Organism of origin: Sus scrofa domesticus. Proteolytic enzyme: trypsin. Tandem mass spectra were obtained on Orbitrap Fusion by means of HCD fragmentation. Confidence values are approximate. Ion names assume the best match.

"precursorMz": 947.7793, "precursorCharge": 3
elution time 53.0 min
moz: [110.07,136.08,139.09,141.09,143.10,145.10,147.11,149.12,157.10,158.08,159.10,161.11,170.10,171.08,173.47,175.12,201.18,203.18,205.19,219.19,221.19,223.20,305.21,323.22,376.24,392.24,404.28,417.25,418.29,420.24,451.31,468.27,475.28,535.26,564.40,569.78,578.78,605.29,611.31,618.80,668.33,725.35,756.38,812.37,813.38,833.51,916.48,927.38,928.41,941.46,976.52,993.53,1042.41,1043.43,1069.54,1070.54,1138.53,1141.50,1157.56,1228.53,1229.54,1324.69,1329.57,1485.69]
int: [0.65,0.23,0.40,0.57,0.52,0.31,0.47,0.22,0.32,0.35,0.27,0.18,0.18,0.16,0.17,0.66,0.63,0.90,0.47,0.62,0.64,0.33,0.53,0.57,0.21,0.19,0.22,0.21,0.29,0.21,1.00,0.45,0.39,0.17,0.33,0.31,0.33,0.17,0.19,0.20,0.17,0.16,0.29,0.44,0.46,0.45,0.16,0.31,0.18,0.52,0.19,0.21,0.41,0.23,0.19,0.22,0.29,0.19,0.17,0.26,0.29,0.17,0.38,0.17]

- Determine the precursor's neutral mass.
  In daltons, 2840.316, from (m/z − 1.00728) × 3.

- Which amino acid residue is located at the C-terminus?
  It is arginine (R).

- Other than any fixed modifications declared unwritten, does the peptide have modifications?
  Yes, namely an iTRAQ 8-plex tag on the N-terminus.

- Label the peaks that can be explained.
    175.12 y1+ +R
  725.35 y5+
  812.37 y6+ +S
  927.38 y7+ +D
  1042.41 y8+ +D
  1141.50 y9+ +V
  1228.53 y10+ +S
  1329.57 y11+ +T
  1485.69 y13+ +GV
  468.27 b1+ +(+304.21)-Y
  756.38 b5+
  941.46 b7+ +GQ
  1069.54 b8+ +Q
  1138.53 b9-H2O+
  136.08 immonium Y
  1070.54 b8+ 13C
  1229.54 y10+ 13C

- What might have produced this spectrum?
  (+304.21)-YGSGSGQQSVTGVTSVDDSNSYWR
Reliability: 99%

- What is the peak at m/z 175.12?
  m/z 175.12 represents y1+, namely the last residue (R), charge 1+.

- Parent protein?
  Stromal cell-derived factor 2 (SDF2, F1RNB1), residues 48 to 71.

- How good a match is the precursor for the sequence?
  The error is +0.2 ppm relative to the theoretical m/z of 947.7791.